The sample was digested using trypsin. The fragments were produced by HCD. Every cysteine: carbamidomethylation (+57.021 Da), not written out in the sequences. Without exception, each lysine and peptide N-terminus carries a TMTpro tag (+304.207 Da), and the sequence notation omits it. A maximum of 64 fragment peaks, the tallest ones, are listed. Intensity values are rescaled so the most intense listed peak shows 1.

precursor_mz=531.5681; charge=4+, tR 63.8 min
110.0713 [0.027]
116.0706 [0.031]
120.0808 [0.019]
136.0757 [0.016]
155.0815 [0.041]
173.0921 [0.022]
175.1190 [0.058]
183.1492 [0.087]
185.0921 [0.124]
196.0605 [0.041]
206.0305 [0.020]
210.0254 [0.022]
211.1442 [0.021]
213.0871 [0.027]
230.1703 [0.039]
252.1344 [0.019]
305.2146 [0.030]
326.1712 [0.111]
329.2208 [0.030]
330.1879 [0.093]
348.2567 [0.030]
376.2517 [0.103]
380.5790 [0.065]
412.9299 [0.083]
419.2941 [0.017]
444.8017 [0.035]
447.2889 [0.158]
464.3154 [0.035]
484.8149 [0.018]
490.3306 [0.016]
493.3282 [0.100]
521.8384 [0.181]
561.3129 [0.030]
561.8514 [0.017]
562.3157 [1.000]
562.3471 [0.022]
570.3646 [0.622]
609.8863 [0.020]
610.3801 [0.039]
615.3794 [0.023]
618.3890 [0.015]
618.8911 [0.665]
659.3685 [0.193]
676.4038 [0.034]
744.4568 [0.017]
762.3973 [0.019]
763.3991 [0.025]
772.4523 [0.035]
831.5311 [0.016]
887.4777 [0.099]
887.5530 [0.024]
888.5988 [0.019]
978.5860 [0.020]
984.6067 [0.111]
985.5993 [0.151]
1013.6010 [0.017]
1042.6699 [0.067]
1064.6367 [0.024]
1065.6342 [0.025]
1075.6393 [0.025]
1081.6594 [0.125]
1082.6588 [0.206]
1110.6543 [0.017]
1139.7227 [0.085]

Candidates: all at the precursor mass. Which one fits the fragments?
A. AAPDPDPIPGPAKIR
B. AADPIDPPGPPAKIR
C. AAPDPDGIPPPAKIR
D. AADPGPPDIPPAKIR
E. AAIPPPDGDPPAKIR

The peptide is AADPIDPPGPPAKIR (B).

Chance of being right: 0.99
Peaks accounted for: 155.0815: internal PG | 175.1190: y1 | 183.1492: internal PI-CO | 185.0921: internal DP-CO | 211.1442: internal PI | 213.0871: internal DP | 252.1344: internal PPG | 305.2146: intact tag | 326.1712: internal DPI | 329.2208: y6+++ | 348.2567: a1 | 376.2517: b1 | 380.5790: y8+++ | 412.9299: y9+++ | 419.2941: a2 | 444.8017: y5++ | 447.2889: b2 | 484.8149: y6-NH3++ | 493.3282: y6++ | 521.8384: y7++ | 561.8514: y8-NH3++ | 562.3157: b3 | 570.3646: y8++ | 610.3801: y9-NH3++ | 618.8911: y9++ | 659.3685: b4 | 676.4038: y10++ | 744.4568: a5 | 772.4523: b5 | 887.4777: b6 | 888.5988: y5 | 1042.6699: y7 | 1139.7227: y8